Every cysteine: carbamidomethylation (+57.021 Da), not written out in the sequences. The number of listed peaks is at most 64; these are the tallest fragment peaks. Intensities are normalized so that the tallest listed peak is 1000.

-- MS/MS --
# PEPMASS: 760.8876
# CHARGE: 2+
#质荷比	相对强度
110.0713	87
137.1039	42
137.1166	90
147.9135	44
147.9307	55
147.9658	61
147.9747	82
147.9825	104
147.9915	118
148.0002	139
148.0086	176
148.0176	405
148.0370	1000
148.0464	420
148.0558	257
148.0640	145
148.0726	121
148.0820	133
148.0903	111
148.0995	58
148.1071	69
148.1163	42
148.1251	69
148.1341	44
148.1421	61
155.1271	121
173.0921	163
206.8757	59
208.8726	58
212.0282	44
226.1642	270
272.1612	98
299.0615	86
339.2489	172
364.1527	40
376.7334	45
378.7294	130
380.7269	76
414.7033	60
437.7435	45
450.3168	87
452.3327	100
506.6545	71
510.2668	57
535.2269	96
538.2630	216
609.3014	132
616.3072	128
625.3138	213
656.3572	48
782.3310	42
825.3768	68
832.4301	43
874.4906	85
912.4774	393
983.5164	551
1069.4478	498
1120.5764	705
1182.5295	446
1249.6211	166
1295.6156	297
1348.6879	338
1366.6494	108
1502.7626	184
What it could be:
- TAVEHATDEDILAK(+8) (prob. 99%)
PTMs: a heavy SILAC label on K14
Monoisotopic mass: 1519.7610 Da
Precursor mass error: -0.2 ppm
Bond coverage: 10 of 13
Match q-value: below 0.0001
Protein match: Isoform 2 of Lipopolysaccharide-responsive and beige-like anchor protein (LRBA, P50851-2)
Location: 2011-2024
Protein's organism: Homo sapiens
Stretches of unproven order: T1-A2, T7-D8, E9-D10
Peak annotations: 110.0713 immonium H | 137.1166 y1-H2O | 155.1271 y1 | 173.0921 b2 | 226.1642 y2 | 272.1612 b3 | 339.2489 y3 | 452.3327 y4 | 510.2668 a5 | 535.2269 b10(2+) | 538.2630 b5 | 609.3014 b6 | 616.3072 y11-H2O(2+) | 625.3138 y11(2+) | 825.3768 b8 | 912.4774 y8 | 983.5164 y9 | 1069.4478 b10 | 1120.5764 y10 | 1182.5295 b11 | 1249.6211 y11 | 1295.6156 b12 | 1348.6879 y12 | 1366.6494 b13

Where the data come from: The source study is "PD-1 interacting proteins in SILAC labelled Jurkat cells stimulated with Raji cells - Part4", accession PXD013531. This one is from Homo sapiens. Sample conditions: strain: Jurkat T cells with heavy-labelled Raji B cells; material: PD-1-OST affinity-purified complexes from cell lysate; extract: Strep-Tactin affinity purification. The peptides result from digestion with trypsin. The measurements were made on Orbitrap Fusion Lumos. Fragment m/z values are singly charged equivalents where a charge could be assigned, and as recorded otherwise.